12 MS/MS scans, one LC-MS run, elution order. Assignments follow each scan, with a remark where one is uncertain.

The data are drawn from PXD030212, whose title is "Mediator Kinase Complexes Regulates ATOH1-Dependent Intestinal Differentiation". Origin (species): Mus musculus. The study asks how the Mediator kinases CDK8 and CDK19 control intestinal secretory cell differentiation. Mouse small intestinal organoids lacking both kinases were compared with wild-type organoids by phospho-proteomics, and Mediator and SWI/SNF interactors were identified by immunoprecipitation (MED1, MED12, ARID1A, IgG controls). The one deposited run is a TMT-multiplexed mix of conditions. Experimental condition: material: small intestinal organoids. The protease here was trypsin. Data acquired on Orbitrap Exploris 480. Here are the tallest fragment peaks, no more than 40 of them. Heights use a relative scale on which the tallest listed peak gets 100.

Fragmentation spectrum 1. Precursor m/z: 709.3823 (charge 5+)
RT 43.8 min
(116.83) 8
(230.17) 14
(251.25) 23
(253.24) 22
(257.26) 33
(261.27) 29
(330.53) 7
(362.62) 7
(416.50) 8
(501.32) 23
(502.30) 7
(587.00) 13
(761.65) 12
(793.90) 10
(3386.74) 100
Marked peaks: no assignments
Candidate peptides: unknown

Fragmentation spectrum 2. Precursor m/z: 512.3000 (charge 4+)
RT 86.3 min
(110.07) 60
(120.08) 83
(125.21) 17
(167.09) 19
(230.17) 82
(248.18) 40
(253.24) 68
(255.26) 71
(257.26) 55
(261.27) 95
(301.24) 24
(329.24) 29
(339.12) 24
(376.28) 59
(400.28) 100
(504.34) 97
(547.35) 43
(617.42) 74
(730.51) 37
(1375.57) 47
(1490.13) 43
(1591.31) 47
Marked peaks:
  400.28 b2
  504.34 y2
  120.08 Imm-F
  230.17 cleaved tag
  617.42 y3
  110.07 Imm-H
  376.28 y1
  547.35 b3
  730.51 y4
  329.24 b1
  301.24 a1
Candidate peptides:
* (+229.16)-VAFTGSTEVGHLIQK(+229.16) picked at isotope +1 (prob. 99%)
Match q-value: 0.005; From protein: Aldehyde dehydrogenase X, mitochondrial (Aldh1b1, Q9CZS1); Species: Mus musculus

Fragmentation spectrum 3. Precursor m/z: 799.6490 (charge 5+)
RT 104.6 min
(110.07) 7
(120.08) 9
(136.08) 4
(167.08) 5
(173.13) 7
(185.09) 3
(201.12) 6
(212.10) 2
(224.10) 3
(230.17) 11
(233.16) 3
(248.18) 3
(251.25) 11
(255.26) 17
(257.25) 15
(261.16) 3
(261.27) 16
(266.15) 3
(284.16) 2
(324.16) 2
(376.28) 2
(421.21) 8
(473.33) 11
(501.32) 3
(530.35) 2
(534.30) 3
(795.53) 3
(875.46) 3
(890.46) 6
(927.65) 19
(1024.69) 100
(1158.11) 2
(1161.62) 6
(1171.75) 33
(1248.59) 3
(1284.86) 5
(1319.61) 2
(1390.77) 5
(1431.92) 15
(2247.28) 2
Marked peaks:
  1024.69 y5
  1171.75 y6
  927.65 y4
  1431.92 y8
  230.17 cleaved tag
  473.33 y2
  120.08 Imm-F
  421.21 PPPE internal
  173.13 a2
  1161.62 b9
  890.46 PSTC(+57.02)SK(+229.16) internal
  201.12 b2
  167.08 PS-H2O internal
  1284.86 y7
  534.30 PPPEL internal
  185.09 PS internal
  261.16 FI internal
  266.15 PSV-H2O internal
  233.16 FI-CO internal
  284.16 PSV internal
  376.28 y1
  324.16 PPE internal
  212.10 GGP internal
Candidate peptides:
* TVAPSTC(+57.02)SK(+229.16)PTC(+57.02)PPPELLGGPSVFIFPPK(+229.16)PK(+229.16) (prob. 90%)
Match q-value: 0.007

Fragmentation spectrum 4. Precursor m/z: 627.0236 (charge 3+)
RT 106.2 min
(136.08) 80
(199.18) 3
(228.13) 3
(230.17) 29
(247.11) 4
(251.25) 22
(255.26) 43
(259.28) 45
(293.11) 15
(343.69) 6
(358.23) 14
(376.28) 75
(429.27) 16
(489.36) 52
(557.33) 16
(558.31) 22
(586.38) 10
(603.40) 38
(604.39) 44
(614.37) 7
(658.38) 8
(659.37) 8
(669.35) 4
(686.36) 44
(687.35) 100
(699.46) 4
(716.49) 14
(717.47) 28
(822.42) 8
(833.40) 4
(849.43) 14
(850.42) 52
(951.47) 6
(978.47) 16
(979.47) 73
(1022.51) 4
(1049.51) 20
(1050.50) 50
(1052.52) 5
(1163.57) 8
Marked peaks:
  687.35 b4
  136.08 Imm-Y
  376.28 y1
  979.47 b6
  489.36 y2
  850.42 b5
  1050.50 b7
  603.40 y3
  230.17 cleaved tag
  558.31 b3
  429.27 b2
  293.11 EY internal
  358.23 b1
  716.49 y4
  586.38 y3-NH3
  822.42 a5
  1163.57 b8
  951.47 a6
  699.46 y4-NH3
  669.35 b4-H2O
  833.40 b5-NH3
  228.13 LN internal
Candidate peptides:
* (+229.16)-QAQ(+0.98)EYEALLNIK(+229.16) (prob. 45%)
* (+229.16)-QAQEYEALLN(+0.98)IK(+229.16) (prob. 15%)

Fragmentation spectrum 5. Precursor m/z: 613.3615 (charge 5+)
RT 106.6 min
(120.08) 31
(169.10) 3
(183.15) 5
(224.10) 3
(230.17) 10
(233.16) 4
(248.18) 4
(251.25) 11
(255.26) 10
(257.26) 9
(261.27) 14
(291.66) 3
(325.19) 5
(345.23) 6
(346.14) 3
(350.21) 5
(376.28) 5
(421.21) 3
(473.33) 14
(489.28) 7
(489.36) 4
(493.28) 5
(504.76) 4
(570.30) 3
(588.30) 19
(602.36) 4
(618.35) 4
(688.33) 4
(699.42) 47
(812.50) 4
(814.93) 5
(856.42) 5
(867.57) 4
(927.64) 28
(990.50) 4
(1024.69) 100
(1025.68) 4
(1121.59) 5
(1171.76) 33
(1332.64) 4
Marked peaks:
  1024.69 y5
  1171.76 y6
  120.08 Imm-F
  927.64 y4
  588.30 b3
  473.33 y2
  230.17 cleaved tag
  1121.59 b8
  376.28 y1
  325.19 LGGP internal
  990.50 b7-H2O
  421.21 PPPE internal
  570.30 b3-H2O
Candidate peptides:
* (+229.16)-PTC(+57.02)PPPELLGGPSVFIFPPK(+229.16)PK(+229.16) (prob. 90%)
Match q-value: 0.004

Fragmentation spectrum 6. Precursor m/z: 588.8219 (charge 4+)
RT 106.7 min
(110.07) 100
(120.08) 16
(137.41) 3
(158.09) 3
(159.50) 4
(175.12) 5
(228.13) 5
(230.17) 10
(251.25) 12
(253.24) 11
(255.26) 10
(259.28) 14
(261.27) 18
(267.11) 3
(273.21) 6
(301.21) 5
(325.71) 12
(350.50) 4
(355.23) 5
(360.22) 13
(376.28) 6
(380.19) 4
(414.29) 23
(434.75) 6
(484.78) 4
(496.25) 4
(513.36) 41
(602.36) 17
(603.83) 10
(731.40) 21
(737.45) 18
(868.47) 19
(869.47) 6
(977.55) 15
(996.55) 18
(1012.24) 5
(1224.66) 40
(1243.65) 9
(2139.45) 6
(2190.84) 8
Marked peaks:
  110.07 Imm-H
  513.36 b3
  1224.66 b9
  414.29 b2
  731.40 y6
  996.55 b7
  737.45 b5
  602.36 y5
  120.08 Imm-F
  360.22 b5-H2O++
  325.71 b4++
  230.17 cleaved tag
  603.83 b9-H2O++
  1243.65 y10
  273.21 a1
  434.75 b6++
  175.12 y1
  301.21 b1
  228.13 VQ internal
  380.19 IHQ(+0.98) internal
  158.09 y1-NH3
Candidate peptides:
* (+229.16)-ALVHSMQIDFIHQ(+0.98)LVQSR (prob. 90%)
From protein: Mediator of RNA polymerase II transcription subunit 14 (Med14, A2ABV5); Species: Mus musculus

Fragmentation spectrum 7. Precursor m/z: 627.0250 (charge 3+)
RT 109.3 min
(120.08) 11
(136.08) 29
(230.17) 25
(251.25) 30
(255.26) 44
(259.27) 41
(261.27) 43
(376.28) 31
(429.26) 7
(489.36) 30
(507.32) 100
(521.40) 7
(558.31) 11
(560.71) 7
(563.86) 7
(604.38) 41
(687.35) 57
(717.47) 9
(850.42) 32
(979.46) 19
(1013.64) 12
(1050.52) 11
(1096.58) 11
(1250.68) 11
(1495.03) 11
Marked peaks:
  687.35 b4
  850.42 b5
  376.28 y1
  489.36 y2
  136.08 Imm-Y
  230.17 cleaved tag
  979.46 b6
  558.31 b3
  429.26 b2
Candidate peptides:
* (+229.16)-QAQ(+0.98)EYEALLNIK(+229.16) (prob. 85%)
* (+229.16)-Q(+0.98)AQEYEALLNIK(+229.16) (prob. 10%)
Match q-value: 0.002; From protein: Keratin, type I cytoskeletal 18 (Krt18, P05784); Species: Mus musculus

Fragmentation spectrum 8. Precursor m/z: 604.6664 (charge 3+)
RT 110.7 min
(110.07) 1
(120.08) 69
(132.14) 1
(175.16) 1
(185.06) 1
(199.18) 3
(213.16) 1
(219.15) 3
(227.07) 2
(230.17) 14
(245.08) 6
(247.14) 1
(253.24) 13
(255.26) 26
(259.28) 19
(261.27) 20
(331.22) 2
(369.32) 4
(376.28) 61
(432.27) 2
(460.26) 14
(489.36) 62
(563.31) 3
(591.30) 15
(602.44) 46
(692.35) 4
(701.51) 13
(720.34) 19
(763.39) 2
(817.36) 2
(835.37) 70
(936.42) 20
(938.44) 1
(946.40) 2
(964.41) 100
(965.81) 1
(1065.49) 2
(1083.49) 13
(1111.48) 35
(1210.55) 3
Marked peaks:
  964.41 b6
  835.37 b5
  120.08 Imm-F
  489.36 y2
  376.28 y1
  602.44 y3
  1111.48 b7
  936.42 a6
  720.34 b4
  591.30 b3
  460.26 b2
  230.17 cleaved tag
  1083.49 a7
  701.51 y4
  245.08 EN(+0.98) internal
  692.35 a4
  1210.55 b8
  563.31 a3
  219.15 FV-CO internal
  331.22 b1
  227.07 EN(+0.98)-H2O internal
  946.40 b6-H2O
  817.36 b5-H2O
  432.27 a2
  247.14 FV internal
  213.16 VL internal
Candidate peptides:
* (+229.16)-TEMEN(+0.98)EFVLIK(+229.16) (prob. 99%)
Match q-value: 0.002; From protein: Keratin, type II cytoskeletal 8 (Krt8, P11679); Species: Mus musculus

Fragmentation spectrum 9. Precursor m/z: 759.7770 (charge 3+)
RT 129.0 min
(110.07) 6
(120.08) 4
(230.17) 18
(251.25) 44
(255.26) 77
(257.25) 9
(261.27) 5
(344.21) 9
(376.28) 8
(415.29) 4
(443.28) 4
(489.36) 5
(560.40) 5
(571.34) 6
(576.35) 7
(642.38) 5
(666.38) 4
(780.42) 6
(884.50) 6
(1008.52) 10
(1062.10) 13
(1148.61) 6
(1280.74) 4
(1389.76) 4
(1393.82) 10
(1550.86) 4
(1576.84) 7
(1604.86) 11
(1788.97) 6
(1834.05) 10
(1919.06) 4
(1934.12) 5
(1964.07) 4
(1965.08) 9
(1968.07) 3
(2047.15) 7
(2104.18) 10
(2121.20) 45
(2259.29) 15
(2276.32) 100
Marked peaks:
  230.17 cleaved tag
  1604.86 b12
  1393.82 y10
  344.21 b1
  376.28 y1
  1576.84 a12
  884.50 b6
  571.34 b3
  1148.61 b8
  1788.97 b14
  642.38 b4
  1934.12 y15
  560.40 y3
  489.36 y2
  1389.76 b10
  443.28 b2
  415.29 a2
  1280.74 y9
Candidate peptides:
* (+229.16)-NVQALEIELQSQLALK(+229.16), carrying a sodium ion in place of a proton (+21.982 Da) at an undetermined site (prob. 90%)
From protein: Keratin, type I cytoskeletal 10 (KRT10, P13645); Species: Homo sapiens

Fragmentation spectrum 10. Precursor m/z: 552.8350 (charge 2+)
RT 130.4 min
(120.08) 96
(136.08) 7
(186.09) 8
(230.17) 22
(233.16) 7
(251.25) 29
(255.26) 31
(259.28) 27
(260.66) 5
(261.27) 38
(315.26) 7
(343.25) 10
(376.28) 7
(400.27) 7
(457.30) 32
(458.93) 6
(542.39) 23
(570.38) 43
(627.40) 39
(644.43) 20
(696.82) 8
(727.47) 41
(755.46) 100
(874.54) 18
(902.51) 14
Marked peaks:
  755.46 b6
  120.08 Imm-F
  570.38 b4
  727.47 a6
  627.40 b5
  457.30 b3
  542.39 a4
  230.17 cleaved tag
  902.51 b7
  343.25 b1
  186.09 GQ internal
  400.27 b2
  315.26 a1
Candidate peptides:
* (+229.16)-LGGIGQFLA (prob. 99%)
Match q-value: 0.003; From protein: ATP-dependent RNA helicase A (Dhx9, O70133); Species: Mus musculus

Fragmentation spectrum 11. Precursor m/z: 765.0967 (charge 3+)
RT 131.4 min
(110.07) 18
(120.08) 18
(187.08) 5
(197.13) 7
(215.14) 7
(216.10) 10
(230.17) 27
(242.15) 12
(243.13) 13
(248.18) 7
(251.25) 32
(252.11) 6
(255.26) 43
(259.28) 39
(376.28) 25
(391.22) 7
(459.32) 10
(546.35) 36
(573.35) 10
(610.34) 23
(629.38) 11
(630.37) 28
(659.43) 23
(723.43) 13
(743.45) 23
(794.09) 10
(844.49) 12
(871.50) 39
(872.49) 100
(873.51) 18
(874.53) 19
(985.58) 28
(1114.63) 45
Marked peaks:
  872.49 b6
  1114.63 b8
  546.35 y3-CH4SO
  630.37 b4
  985.58 b7
  230.17 cleaved tag
  376.28 y1
  659.43 y4-CH4SO
  610.34 y3
  743.45 b5
  874.53 y6-CH4SO
  723.43 y4
  243.13 LQ(+0.98) internal
  242.15 LQ internal
  459.32 y2-CH4SO
  573.35 b3
  216.10 QS internal
  215.14 LQ(+0.98)-CO internal
Candidate peptides:
* (+229.16)-TLQ(+0.98)GLEIELQSQLSM(+15.99)K(+229.16) (prob. 90%)
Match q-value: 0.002

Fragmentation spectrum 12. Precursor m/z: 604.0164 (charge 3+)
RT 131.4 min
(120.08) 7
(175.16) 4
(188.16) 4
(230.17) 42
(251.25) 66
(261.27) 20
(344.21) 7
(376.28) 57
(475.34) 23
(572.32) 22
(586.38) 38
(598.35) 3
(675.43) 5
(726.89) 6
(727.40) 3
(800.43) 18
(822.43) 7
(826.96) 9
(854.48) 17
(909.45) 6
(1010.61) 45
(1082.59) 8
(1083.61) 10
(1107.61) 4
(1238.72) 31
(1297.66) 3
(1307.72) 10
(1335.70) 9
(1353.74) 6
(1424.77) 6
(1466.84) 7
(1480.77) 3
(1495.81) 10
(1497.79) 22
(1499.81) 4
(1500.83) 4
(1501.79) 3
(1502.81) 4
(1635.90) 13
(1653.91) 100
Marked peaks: no assignments
Candidate peptides: no reliable match